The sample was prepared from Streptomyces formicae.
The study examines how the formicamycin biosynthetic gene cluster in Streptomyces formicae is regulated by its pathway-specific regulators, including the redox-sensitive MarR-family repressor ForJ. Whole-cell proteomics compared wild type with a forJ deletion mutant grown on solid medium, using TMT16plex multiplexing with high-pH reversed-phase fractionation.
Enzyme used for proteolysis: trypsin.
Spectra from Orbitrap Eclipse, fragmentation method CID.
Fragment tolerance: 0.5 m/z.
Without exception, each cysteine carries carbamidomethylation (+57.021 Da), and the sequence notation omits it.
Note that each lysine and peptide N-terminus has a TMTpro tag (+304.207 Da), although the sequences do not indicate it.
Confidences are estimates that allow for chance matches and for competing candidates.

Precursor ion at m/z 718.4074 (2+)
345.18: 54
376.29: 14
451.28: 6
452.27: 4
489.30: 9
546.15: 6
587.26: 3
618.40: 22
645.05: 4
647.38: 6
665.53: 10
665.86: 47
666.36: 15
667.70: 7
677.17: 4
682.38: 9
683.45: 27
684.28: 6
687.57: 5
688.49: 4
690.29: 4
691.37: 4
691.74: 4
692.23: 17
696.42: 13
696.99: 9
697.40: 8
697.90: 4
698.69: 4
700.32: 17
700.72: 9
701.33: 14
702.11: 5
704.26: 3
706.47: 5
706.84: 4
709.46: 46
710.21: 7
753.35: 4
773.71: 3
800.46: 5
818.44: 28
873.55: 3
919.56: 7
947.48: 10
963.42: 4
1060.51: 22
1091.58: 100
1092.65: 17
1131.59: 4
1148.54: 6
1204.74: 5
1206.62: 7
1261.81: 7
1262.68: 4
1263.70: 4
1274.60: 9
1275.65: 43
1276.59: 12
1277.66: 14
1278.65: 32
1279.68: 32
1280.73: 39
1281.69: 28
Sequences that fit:
1) ALETVTGDGLR, firm, 99%
Molecular formula: C55[13C]7H107N15[15N]2O21 | Calculated monoisotopic mass: 1434.8003 Da | Error: -0.0 ppm | Share of listed intensity explained: 41% | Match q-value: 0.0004 | From protein: Putative serine/threonine protein kinase (KY5_3665, A0A291QB31) | Taxon: Streptomyces formicae | Neutral mass: 1434.800 Da
Fragment ions: [(345.18, "y3"), (376.29, "b1"), (489.30, "b2"), (618.40, "b3 or y6"), (691.37, "a4"), (700.32, "y7-NH3"), (709.46, "precursor-H2O²⁺"), (818.44, "y8"), (919.56, "b6"), (947.48, "y9"), (1060.51, "y10"), (1091.58, "b8"), (1092.65, "b8+i"), (1148.54, "b9"), (1261.81, "b10"), (1262.68, "b10+i")]